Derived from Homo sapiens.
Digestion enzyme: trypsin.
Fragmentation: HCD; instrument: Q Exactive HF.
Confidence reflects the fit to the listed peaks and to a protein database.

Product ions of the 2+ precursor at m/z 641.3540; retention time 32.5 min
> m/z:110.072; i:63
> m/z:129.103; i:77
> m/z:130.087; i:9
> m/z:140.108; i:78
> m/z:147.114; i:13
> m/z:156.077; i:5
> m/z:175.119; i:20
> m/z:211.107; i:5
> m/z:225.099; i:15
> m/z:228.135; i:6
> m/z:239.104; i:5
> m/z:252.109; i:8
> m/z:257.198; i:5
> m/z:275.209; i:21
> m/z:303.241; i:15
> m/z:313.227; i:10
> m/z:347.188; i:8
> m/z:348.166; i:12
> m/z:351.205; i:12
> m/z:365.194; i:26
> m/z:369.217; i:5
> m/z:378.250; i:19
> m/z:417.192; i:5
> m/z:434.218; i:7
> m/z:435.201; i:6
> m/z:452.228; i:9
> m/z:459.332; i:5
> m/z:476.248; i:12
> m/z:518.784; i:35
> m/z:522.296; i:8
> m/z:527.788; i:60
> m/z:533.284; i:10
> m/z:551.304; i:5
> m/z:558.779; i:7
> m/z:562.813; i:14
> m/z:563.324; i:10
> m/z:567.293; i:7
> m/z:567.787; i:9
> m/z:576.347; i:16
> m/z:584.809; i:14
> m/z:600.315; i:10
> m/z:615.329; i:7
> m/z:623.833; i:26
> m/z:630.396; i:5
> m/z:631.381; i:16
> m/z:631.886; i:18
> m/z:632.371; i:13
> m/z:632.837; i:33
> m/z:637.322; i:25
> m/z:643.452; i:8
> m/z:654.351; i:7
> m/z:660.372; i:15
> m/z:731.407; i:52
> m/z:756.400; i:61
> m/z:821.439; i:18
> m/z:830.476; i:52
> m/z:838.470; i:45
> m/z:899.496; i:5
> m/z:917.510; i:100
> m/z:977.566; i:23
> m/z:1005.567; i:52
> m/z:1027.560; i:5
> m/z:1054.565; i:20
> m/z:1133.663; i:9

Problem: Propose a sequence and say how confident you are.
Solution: LNHSVAK[Propionyl]ETAR
Assignment confidence: strong, 90%

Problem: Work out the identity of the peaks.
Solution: y1 = 175.12, y4 = 476.25, y5 = 660.37, y6 = 731.41, y7 = 830.48, y8 = 917.51, y9 = 1054.57, y9++ = 527.79, y10++ = 584.81, b2 = 228.14, b3 = 365.19, b4 = 452.23, y8-H2O = 899.50, b2-NH3 = 211.11, b3-H2O = 347.19, b3-NH3 = 348.17, b4-H2O = 434.22, b4-NH3 = 435.20, b5-H2O = 533.28, precursor-NH3++ = 632.84, internal HS = 225.10, internal NH = 252.11, imm(H) = 110.07

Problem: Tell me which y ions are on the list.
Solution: y1, y4, y5, y6, y7, y8, y9 and y10.

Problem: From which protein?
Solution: SNARE-associated protein Snapin (SNAPIN, O95295), residues 109 to 119.

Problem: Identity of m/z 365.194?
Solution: The peak at m/z 365.194 is assigned to b3, which represents the first 3 residues (LNH), charge 1+.